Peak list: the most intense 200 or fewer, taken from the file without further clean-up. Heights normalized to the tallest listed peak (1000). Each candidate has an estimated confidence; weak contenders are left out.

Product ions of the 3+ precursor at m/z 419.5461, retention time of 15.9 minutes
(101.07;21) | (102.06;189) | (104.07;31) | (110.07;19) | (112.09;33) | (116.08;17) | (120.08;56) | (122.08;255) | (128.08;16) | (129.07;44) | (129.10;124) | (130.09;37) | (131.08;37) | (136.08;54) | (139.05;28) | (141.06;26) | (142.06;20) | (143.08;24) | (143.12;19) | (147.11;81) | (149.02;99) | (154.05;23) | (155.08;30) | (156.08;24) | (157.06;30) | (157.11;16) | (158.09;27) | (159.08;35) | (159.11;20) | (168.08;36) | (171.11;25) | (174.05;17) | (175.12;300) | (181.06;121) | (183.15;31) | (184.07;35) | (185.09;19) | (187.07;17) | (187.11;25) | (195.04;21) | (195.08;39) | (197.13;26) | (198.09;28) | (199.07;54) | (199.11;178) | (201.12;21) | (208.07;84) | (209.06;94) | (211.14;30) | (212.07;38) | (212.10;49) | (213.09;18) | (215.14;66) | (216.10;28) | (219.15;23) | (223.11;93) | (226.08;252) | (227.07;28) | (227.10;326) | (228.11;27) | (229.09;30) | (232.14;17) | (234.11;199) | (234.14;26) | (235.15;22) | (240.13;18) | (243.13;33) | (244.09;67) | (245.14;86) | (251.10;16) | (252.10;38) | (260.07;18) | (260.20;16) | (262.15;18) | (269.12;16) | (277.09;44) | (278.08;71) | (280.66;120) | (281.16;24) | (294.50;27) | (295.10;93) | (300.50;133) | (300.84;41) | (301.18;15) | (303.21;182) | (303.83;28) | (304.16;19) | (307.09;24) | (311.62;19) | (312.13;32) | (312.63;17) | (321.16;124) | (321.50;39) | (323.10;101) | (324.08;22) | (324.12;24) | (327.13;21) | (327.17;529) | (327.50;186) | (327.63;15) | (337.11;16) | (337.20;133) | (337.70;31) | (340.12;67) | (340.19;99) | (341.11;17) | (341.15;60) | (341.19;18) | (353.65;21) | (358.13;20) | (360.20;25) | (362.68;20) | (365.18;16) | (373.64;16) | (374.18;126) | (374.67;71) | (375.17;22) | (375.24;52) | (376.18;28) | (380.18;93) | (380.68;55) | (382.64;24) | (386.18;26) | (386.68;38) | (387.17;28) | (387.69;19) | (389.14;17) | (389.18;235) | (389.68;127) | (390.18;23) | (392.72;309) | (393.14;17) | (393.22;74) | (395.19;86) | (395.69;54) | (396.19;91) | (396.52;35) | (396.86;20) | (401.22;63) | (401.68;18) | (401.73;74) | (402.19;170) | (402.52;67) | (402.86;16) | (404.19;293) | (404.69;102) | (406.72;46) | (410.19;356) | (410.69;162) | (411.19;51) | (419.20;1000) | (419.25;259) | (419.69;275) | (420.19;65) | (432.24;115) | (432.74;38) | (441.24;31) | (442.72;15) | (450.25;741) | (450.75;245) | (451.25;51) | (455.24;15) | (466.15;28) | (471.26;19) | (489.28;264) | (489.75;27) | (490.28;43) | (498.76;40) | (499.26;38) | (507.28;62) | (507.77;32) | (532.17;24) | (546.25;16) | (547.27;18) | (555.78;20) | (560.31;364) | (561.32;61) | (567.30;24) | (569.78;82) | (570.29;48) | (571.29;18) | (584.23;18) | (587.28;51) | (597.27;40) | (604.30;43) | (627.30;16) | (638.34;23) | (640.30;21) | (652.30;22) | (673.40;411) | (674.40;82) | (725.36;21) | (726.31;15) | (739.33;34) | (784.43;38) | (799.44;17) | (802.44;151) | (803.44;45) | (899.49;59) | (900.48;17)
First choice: ENNPELAGEKR
Probability: 99%
Other possibilities: none
PTMs: none; Error: +0.6 ppm; Bond coverage: 8 of 10; Organism: Marchantia polymorpha
Identified fragments:
- 102.06: a1
- 112.09: Imm-R-17
- 157.11: y1-18
- 158.09: y1-17
- 175.12: y1
- 216.10: a2
- 226.08: b2-18
- 227.07: b2-17
- 244.09: b2
- 245.14: y4^2+
- 280.66: y5^2+
- 281.16: y5^2+ iso1
- 300.50: y8^3+
- 300.84: y8^3+ iso1
- 303.21: y2
- 337.20: y6^2+
- 337.70: y6^2+ iso1
- 340.12: b3-18
- 340.19: int. PEL
- 341.11: b3-17
- 341.15: int. NPE
- 341.19: int. PEL iso1
- 358.13: b3
- 392.72: y7-18^2+
- 393.22: y7-18^2+ iso1
- 441.24: y8-18^2+
- 450.25: y8^2+
- 450.75: y8^2+ iso1
- 451.25: y8^2+ iso2
- 471.26: y4-18
- 489.28: y4
- 490.28: y4 iso1
- 498.76: y9-17^2+
- 499.26: y9-17^2+ iso1
- 507.28: y9^2+
- 555.78: y10-17^2+
- 560.31: y5
- 561.32: y5 iso1
- 584.23: b5
- 673.40: y6
- 674.40: y6 iso1
- 784.43: y7-18
- 802.44: y7
- 803.44: y7 iso1
- 899.49: y8

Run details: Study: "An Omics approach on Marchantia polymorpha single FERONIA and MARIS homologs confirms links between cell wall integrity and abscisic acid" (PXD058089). The origin of the sample is Marchantia polymorpha. Sample conditions: run type: fraction series; material: thallus with rhizoids; pooled conditions: Tak-1, Tak-2, Mpfer-1, Mpmri-1; extract: strong cation exchange fractionation; fraction: SCX fraction 6. Digestion: trypsin. MS/MS on Q Exactive Plus, fragmentation by HCD.